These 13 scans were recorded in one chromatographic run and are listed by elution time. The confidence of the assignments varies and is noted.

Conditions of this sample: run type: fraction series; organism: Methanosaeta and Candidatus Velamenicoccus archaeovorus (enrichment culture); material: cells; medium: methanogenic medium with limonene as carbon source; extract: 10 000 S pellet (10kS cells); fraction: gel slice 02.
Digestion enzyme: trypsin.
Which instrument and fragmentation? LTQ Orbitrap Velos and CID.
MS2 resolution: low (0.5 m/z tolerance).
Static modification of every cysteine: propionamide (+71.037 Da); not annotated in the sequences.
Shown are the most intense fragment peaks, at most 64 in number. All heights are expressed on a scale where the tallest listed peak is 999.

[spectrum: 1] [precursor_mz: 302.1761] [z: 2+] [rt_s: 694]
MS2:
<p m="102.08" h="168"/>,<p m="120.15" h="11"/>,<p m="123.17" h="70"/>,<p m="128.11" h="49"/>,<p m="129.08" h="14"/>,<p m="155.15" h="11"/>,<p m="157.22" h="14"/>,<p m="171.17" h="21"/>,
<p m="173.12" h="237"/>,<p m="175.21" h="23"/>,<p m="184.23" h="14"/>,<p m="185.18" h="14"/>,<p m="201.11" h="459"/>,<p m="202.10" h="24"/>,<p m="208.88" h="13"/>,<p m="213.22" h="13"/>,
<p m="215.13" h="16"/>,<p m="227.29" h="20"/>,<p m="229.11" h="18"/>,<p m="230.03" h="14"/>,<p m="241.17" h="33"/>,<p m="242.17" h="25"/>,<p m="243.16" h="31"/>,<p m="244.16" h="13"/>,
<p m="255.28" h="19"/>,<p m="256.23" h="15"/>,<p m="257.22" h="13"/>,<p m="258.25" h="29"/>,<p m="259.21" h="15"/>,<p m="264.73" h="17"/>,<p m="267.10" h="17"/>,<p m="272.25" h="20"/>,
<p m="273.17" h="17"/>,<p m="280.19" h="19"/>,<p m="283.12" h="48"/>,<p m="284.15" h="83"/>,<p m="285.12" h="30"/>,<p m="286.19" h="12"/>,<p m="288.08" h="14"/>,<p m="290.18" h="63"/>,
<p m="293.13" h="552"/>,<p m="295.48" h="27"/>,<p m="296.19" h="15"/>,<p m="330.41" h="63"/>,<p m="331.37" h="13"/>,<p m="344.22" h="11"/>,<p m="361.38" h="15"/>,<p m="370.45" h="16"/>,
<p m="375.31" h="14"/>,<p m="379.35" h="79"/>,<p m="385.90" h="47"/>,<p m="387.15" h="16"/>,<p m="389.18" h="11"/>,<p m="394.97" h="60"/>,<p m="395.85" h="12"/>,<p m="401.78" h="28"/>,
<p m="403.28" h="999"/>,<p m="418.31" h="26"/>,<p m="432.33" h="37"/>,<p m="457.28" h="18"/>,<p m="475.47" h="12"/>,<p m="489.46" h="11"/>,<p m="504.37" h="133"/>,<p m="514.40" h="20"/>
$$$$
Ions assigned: nothing assigned
Possible sequences: no reliable match

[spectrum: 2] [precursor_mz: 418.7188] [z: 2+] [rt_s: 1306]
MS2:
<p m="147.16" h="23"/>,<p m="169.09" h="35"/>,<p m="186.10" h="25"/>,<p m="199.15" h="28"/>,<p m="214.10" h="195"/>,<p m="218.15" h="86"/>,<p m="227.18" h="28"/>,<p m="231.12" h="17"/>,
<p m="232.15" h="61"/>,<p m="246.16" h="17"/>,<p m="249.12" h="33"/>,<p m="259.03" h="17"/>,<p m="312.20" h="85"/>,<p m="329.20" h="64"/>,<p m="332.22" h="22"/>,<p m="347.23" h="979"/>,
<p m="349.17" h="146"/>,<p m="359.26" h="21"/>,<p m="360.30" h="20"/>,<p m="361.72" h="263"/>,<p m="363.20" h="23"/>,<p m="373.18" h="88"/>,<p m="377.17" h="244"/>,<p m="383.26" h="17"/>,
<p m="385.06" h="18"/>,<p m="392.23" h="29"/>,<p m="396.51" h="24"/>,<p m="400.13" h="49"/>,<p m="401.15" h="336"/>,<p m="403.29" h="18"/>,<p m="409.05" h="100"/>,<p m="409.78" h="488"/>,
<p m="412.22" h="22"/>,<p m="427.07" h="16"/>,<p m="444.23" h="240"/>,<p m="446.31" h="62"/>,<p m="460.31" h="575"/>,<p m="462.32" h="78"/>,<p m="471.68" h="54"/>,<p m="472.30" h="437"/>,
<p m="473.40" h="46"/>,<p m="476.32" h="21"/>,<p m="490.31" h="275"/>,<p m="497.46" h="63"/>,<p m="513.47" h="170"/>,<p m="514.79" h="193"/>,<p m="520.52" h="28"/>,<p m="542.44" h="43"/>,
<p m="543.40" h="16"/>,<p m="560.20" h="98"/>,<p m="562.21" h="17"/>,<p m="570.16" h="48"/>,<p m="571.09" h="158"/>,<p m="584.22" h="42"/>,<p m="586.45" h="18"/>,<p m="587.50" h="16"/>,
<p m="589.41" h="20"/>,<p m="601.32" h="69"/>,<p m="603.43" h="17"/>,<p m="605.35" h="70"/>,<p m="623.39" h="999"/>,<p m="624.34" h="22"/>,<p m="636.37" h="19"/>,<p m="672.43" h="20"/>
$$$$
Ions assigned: {"a3": 186.10, "b3": 214.10, "y2": 232.15, "y5^2": 312.20, "y3-18": 329.20, "y3": 347.23, "b4-18": 359.26, "y6^2": 361.72, "b4": 377.17, "p-18^2": 409.78, "y4": 460.31, "a5": 462.32, "b5-18": 472.30, "b5-18 isotope": 473.40, "b5": 490.31, "y5": 623.39, "y5 isotope": 624.34}
Possible sequences:
#1 GGVYIDGR [0.70]
#2 something else [0.30]

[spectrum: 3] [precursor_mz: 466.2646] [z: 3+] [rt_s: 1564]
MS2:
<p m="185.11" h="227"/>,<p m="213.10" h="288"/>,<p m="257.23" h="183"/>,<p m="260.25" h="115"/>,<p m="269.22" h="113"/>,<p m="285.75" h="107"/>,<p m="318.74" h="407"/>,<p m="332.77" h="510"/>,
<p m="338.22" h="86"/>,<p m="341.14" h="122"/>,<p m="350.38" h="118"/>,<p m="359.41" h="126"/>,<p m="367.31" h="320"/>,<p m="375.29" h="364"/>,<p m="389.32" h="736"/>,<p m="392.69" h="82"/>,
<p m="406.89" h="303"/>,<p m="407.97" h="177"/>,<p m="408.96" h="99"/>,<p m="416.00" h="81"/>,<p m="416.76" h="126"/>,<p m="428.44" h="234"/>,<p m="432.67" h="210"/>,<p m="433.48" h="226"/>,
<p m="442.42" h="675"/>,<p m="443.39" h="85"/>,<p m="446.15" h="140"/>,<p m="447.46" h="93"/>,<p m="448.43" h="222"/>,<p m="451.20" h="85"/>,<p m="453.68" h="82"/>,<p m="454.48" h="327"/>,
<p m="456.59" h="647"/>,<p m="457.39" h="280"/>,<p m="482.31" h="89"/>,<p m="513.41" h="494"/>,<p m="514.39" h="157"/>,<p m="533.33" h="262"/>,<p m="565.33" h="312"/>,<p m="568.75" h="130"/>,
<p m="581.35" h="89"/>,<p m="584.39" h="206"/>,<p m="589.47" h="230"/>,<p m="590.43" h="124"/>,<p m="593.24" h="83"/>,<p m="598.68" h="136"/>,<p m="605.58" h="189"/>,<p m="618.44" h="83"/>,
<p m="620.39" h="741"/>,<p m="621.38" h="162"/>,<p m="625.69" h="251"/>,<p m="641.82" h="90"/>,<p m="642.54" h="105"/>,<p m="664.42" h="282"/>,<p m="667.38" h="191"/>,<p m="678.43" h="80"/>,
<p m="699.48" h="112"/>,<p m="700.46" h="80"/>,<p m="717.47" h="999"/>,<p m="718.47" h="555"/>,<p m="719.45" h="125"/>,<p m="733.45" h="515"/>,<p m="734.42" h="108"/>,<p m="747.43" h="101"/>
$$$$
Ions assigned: {"b6^2": 332.77, "y7^2": 367.31, "y3": 389.32, "y8^2": 416.76, "y5": 533.33, "b5": 565.33, "y6": 620.39, "y6 isotope": 621.38, "b6": 664.42, "y7": 733.45, "y7 isotope": 734.42}
Possible sequences:
#1 KHDAIVLSSGLEK [0.95]
Elemental formula: C61H105N17O20
Monoisotopic mass: 1395.7722 Da
Mass error: -0.1 ppm
Explained intensity: 27%
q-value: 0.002
Order not fixed by the main ion series: K1-I5, S9-G10, L11-K13

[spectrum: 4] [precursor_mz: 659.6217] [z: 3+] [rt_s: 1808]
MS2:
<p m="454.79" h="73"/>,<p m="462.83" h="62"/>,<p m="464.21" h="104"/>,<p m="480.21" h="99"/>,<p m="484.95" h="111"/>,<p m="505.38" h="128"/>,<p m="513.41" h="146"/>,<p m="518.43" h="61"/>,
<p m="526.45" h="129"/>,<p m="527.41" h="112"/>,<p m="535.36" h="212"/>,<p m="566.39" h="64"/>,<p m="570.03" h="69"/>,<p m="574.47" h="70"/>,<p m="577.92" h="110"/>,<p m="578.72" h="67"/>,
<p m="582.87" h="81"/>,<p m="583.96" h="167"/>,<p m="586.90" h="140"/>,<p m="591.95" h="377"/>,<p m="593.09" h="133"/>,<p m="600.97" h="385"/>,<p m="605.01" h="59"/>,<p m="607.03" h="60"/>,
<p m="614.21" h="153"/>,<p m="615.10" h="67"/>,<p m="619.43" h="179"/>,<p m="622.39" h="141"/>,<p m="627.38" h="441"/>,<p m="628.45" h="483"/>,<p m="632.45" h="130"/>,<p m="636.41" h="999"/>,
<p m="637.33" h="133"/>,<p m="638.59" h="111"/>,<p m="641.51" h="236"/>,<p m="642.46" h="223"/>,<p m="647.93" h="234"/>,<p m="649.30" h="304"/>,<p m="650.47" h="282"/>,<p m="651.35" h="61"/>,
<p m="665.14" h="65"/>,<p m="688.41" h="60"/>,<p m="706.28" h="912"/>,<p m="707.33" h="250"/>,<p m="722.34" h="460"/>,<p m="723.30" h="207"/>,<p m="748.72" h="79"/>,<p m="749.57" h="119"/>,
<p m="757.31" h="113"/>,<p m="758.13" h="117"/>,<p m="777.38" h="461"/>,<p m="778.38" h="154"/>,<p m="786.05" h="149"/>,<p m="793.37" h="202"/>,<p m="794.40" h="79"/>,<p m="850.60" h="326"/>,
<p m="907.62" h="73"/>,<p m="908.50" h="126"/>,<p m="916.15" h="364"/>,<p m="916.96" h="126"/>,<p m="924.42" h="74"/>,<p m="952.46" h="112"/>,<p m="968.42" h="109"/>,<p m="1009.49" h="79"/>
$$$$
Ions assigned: {"y9^2": 454.79, "y4": 464.21, "b8^2": 484.95, "y10^2": 505.38, "b9^2": 535.36, "b10-18^2": 591.95, "b10^2": 600.97, "b11-18^2": 627.38, "b11^2": 636.41, "y6 or b5": 649.30, "y7-18": 688.41, "y7": 706.28, "y7 isotope": 707.33, "b14^2": 757.31, "y8": 777.38, "y8 isotope": 778.38, "b15^2": 786.05, "b16^2": 850.60, "y9": 908.50, "b17^2": 916.15, "b8": 968.42, "y10": 1009.49}
Possible sequences:
#1 TM[Oxidation]RDEYGVTMAGGQGEMK [0.95]
#2 TMRDEYGVTM[Oxidation]AGGQGEMK [0.05]
Elemental formula: C79H129N23O30S3
Monoisotopic mass: 1975.8438 Da
Mass error: -0.3 ppm
Explained intensity: 52%
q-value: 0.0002
Order not fixed by the main ion series: T1-V8, G12-Q14

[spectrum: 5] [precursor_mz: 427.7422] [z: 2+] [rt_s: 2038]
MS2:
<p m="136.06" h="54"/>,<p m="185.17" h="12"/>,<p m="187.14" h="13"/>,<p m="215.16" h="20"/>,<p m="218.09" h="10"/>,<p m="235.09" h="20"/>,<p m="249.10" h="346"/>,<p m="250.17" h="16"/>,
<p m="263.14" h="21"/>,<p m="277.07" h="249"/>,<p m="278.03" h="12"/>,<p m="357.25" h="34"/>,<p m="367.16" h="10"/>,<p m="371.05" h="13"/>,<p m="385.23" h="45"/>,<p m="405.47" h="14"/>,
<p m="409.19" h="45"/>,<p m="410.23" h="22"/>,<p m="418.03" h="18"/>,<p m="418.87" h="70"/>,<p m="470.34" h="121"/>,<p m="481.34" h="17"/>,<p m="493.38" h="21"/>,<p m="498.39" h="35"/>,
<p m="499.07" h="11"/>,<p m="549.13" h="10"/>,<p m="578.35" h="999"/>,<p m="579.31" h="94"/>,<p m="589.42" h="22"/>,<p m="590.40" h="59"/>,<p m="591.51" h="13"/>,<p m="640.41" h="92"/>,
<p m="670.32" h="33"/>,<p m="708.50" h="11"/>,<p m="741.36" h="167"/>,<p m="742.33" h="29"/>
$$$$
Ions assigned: {"Imm-Y": 136.06, "a2": 249.10, "b2": 277.07, "p-18^2": 418.87, "y5": 578.35, "y5 isotope": 579.31, "y6": 741.36, "y6 isotope": 742.33}
Possible sequences:
#1 IYFNVAK [0.55]
#2 something else [0.45]

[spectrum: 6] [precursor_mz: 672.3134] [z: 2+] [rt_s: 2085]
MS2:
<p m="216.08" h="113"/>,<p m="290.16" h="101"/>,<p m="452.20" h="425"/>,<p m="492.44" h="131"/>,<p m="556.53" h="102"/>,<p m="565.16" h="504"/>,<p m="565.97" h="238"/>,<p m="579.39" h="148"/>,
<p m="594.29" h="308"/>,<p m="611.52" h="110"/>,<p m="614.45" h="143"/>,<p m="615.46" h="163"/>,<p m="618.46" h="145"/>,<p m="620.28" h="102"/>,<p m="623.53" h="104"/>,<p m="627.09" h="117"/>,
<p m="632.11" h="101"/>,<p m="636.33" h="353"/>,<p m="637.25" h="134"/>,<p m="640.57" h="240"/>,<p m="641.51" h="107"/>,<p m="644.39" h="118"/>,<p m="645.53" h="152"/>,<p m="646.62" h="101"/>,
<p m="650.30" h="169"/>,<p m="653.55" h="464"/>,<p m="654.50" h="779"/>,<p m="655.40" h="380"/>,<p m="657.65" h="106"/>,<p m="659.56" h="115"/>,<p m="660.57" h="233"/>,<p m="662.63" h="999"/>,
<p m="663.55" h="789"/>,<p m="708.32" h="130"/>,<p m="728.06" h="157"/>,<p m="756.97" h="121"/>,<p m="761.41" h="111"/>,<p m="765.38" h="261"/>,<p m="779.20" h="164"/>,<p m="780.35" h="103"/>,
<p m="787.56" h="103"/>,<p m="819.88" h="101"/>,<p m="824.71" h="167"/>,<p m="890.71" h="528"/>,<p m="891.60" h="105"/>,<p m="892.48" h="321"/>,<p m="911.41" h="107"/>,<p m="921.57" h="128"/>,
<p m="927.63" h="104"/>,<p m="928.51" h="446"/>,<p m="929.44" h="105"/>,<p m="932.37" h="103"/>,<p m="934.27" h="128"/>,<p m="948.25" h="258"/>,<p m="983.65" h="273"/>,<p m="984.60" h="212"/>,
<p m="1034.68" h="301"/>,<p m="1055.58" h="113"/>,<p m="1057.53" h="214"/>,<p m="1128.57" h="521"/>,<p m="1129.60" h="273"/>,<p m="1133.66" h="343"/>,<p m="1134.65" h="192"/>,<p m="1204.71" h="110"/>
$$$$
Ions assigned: nothing assigned
Possible sequences: no peptide assigned

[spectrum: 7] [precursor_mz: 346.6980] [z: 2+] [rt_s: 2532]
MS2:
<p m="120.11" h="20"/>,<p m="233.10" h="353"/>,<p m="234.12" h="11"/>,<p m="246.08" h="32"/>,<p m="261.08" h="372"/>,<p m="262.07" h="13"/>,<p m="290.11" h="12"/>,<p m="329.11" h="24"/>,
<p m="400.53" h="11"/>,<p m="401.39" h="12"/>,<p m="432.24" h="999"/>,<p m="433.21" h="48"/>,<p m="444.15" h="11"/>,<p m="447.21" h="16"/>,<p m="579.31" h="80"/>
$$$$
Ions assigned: nothing assigned
Possible sequences: not identified

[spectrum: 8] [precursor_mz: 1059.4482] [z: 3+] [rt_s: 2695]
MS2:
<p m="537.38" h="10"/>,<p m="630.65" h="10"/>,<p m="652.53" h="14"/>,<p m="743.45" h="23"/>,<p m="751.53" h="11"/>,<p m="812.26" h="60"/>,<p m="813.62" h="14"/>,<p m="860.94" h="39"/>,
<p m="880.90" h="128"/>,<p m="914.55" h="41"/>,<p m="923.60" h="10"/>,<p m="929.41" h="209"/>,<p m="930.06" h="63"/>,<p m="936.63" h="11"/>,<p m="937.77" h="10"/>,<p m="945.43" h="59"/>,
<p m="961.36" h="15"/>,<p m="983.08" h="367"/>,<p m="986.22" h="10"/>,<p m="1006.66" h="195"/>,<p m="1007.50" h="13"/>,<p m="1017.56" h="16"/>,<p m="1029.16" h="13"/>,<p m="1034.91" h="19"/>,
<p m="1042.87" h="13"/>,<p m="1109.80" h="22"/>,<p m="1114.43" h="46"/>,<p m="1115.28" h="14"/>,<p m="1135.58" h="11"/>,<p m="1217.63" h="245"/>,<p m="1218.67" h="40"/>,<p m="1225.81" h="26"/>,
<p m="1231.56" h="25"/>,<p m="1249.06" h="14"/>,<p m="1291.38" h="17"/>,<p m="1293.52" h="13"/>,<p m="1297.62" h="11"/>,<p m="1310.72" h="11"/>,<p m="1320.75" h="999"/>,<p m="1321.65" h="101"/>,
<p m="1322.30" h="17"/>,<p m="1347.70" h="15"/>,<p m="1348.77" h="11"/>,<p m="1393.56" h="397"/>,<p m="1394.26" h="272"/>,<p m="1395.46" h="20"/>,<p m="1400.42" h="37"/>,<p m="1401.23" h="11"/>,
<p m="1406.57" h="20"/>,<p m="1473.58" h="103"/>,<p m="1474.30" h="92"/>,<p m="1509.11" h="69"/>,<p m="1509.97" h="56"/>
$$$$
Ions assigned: nothing assigned
Possible sequences: unassigned

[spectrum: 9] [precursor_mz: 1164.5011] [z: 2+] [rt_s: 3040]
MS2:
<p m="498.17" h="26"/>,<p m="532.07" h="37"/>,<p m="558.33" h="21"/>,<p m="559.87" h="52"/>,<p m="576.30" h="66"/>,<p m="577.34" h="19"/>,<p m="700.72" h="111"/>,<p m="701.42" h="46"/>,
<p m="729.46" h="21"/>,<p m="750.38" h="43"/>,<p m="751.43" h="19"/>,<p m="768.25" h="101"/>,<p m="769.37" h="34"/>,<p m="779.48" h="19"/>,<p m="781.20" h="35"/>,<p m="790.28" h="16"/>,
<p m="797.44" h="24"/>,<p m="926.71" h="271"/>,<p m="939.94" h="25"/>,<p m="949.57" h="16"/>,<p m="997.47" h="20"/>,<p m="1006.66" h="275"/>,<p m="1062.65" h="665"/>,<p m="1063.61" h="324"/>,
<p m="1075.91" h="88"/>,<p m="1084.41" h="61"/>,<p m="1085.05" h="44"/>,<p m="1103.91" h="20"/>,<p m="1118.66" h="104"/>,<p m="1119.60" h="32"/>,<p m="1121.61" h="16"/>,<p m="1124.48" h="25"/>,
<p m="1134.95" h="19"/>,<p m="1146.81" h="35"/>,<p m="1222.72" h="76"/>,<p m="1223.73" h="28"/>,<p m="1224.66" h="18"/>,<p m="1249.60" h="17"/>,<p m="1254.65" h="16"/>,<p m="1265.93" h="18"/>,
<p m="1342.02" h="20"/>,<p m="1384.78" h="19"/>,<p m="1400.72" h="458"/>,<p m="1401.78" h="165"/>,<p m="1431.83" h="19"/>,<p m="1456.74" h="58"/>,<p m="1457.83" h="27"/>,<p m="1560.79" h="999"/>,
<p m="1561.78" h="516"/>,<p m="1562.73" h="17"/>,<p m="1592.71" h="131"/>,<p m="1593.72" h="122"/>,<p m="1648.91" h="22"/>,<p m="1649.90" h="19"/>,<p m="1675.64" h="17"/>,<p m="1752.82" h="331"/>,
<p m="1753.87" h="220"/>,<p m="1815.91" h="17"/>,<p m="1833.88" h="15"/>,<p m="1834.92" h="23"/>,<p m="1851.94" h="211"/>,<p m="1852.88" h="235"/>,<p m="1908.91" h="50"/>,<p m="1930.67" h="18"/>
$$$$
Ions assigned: nothing assigned
Possible sequences: none found

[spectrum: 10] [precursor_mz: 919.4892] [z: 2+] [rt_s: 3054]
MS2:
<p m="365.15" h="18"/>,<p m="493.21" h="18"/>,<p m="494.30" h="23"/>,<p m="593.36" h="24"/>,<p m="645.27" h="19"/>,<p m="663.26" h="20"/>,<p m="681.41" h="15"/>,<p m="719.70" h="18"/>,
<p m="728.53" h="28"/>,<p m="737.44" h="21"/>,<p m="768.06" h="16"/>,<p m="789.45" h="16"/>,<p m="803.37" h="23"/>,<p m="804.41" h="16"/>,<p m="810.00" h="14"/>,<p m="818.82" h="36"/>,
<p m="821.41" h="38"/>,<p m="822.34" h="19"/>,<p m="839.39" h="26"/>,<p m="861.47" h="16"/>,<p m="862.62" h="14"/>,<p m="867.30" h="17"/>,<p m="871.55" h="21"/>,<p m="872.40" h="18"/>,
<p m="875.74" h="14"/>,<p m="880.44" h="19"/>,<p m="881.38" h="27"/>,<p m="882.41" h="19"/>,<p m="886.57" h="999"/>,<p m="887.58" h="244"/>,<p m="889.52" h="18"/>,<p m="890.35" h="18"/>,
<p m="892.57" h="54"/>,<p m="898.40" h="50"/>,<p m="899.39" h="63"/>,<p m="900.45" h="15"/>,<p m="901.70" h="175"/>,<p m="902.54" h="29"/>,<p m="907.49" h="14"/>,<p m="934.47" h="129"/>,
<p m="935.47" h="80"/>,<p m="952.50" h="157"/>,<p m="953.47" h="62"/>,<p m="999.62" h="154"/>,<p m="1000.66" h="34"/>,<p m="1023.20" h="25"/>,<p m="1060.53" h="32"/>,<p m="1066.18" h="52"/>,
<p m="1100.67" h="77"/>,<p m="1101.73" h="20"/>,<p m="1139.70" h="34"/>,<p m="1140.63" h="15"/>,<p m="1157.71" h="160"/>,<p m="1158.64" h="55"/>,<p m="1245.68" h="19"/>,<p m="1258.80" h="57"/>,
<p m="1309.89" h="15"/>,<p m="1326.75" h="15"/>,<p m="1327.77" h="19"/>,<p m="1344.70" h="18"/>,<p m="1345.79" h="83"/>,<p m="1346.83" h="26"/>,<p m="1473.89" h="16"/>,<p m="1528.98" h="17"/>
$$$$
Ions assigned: nothing assigned
Possible sequences: no confident match

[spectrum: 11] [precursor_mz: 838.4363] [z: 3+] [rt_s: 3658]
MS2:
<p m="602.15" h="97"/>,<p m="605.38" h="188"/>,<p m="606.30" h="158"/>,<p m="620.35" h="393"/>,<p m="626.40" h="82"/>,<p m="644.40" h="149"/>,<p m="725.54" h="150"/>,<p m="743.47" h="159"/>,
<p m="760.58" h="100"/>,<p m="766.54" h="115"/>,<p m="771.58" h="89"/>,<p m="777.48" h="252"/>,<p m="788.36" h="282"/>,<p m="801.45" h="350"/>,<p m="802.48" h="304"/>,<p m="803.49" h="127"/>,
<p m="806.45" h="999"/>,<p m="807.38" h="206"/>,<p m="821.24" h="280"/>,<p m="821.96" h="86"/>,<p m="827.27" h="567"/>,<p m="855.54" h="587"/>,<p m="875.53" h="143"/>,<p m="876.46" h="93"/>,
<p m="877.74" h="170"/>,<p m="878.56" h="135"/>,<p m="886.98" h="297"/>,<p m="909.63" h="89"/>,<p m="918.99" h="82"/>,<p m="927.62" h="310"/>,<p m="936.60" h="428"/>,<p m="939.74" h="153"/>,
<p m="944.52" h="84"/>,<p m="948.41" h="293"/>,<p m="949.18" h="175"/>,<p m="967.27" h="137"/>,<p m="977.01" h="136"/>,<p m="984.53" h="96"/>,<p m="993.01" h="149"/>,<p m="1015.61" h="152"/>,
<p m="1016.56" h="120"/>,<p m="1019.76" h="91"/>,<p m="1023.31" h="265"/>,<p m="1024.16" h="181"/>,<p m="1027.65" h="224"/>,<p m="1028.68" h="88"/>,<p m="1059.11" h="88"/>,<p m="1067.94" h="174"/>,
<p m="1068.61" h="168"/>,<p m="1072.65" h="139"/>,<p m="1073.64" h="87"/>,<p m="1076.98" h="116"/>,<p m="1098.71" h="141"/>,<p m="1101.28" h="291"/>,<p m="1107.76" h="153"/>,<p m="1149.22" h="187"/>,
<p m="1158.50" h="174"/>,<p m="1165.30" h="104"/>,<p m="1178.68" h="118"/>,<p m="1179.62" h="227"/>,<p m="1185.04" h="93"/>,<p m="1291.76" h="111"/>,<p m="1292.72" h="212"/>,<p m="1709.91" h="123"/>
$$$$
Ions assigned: nothing assigned
Possible sequences: no reliable match

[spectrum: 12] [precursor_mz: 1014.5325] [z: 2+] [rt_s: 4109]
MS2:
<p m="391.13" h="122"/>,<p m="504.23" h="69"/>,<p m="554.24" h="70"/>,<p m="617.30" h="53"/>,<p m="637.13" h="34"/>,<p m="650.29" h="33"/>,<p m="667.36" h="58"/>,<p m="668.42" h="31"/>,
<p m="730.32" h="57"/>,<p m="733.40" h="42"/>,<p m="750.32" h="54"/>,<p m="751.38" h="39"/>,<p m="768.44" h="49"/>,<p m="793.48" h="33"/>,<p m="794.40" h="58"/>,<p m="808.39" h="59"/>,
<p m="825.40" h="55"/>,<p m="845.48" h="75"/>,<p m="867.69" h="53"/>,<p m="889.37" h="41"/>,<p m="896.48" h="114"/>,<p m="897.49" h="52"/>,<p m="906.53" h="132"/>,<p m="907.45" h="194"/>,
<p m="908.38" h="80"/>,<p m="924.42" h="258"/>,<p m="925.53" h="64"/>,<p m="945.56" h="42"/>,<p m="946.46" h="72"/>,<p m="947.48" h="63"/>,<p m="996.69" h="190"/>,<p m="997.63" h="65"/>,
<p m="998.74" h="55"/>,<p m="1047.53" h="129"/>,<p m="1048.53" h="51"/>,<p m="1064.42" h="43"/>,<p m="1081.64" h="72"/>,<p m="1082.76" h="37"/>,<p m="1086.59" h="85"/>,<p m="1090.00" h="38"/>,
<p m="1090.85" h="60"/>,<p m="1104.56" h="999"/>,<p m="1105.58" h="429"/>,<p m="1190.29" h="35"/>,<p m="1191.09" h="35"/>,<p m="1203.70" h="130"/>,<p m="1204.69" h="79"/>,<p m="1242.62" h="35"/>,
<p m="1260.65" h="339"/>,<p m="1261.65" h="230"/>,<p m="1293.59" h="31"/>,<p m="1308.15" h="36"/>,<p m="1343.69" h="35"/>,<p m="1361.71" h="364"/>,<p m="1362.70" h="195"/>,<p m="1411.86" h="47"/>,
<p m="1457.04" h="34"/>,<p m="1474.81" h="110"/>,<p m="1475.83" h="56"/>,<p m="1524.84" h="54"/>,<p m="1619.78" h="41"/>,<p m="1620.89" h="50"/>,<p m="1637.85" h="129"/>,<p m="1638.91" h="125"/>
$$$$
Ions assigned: nothing assigned
Possible sequences: unidentified

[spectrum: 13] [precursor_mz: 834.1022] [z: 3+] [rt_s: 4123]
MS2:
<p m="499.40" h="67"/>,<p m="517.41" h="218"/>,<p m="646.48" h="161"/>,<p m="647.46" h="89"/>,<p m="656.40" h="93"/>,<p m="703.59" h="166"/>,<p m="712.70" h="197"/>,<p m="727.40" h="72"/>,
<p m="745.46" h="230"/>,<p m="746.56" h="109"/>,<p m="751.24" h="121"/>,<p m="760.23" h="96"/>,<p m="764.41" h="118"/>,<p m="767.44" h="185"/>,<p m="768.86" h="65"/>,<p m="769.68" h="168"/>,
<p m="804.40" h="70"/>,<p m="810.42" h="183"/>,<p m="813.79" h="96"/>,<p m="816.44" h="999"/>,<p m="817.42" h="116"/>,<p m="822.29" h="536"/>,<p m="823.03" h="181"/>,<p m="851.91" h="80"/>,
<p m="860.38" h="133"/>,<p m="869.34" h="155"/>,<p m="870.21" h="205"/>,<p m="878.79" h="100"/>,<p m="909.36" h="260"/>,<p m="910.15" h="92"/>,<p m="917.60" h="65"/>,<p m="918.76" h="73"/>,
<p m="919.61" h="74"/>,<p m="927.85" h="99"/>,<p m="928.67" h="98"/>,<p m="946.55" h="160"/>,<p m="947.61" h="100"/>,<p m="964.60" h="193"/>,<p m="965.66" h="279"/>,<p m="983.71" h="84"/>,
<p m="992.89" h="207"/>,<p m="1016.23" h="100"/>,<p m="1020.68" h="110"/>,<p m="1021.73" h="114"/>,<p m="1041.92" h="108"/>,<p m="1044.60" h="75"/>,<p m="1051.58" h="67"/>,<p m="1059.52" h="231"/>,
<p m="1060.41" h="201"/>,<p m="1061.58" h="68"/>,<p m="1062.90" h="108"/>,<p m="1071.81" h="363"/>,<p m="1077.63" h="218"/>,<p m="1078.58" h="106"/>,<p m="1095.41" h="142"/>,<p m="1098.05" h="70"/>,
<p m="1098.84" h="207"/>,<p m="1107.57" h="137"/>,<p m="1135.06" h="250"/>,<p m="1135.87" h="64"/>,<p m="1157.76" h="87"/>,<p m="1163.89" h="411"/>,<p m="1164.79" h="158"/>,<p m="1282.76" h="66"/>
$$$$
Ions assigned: nothing assigned
Possible sequences: unknown